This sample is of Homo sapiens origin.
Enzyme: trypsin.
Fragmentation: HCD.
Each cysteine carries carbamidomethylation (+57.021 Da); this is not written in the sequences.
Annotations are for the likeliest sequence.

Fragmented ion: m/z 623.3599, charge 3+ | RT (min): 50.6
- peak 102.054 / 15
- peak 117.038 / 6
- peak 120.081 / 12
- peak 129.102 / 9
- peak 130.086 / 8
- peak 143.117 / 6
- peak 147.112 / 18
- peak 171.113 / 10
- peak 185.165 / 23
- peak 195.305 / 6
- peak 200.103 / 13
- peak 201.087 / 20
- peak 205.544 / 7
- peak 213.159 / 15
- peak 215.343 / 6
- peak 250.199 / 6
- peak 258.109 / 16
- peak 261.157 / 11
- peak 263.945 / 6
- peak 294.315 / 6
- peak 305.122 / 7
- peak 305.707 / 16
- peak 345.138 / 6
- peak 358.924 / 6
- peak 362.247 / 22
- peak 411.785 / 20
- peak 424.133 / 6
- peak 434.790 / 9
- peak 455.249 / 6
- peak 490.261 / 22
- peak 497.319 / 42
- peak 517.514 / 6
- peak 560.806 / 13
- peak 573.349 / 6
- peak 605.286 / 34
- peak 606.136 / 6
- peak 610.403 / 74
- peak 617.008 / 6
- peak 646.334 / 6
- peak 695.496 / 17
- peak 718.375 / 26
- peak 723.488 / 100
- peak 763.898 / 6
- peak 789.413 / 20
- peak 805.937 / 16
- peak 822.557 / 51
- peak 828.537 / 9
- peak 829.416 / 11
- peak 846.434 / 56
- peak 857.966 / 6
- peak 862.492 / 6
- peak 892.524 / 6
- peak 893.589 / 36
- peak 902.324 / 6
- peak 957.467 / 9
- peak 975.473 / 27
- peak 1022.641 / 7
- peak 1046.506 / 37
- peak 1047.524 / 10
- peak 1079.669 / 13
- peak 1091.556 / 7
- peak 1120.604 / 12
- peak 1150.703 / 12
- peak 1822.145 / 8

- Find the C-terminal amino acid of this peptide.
  K, that is, lysine.

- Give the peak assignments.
  102.054 imm E
129.102 y1-H2O
130.086 y1-NH3
143.117 int VA-CO
147.112 y1
171.113 int VA
185.165 int IV-CO
201.087 int AE
213.159 int IV
258.109 int AEG
261.157 y2
305.707 b5^2
362.247 b6^2
411.785 b7^2
490.261 y4
497.319 b4
605.286 y5
610.403 b5
695.496 a6
718.375 y6
723.488 b6
789.413 y7
822.557 b7
829.416 y8-NH3
846.434 y8
893.589 b8
957.467 y9-H2O
975.473 y9
1022.641 b9
1046.506 y10
1079.669 b10
1150.703 b11

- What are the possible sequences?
  RLNIIIVAEGAIDTQNK - 99%